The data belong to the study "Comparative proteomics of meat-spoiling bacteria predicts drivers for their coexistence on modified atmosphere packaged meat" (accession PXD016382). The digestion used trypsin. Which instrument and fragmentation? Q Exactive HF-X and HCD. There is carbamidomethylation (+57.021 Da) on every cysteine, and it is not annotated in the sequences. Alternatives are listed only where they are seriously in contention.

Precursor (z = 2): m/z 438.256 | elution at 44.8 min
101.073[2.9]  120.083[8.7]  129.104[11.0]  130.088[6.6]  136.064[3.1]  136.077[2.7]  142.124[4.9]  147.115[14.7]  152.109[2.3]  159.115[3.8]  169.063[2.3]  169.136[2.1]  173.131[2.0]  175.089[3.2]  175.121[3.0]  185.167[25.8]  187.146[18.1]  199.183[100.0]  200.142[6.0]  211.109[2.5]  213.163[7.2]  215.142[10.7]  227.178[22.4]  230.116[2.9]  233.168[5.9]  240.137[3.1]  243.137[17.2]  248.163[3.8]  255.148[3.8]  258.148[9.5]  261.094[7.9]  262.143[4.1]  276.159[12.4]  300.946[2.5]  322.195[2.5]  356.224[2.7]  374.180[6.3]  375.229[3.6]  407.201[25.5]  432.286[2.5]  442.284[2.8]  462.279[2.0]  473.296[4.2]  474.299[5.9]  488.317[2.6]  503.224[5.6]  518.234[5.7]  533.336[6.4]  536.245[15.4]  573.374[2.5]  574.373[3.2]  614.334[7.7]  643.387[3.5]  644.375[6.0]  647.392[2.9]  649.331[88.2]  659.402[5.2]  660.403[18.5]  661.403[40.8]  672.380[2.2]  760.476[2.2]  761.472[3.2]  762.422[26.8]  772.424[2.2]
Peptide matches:
* LILEMEK (99%)
Modifications: none | Theoretical neutral mass: 874.4834 Da | Share of listed intensity explained: 60% | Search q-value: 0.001 | Precursor neutral mass: 874.497 Da
Fragment annotation: y1 (147.12); y2 (276.16); y3 (407.20); y4 (536.25); y5 (649.33); y6 (762.42); b2 (227.18); y1-H2O (129.10); y1-NH3 (130.09); y2-H2O (258.15); y4-H2O (518.23); a2 (199.18); LE-CO internal (215.14); LE internal (243.14); EM internal (261.09); ILE internal (356.22); LEM internal (374.18); LEME internal (503.22)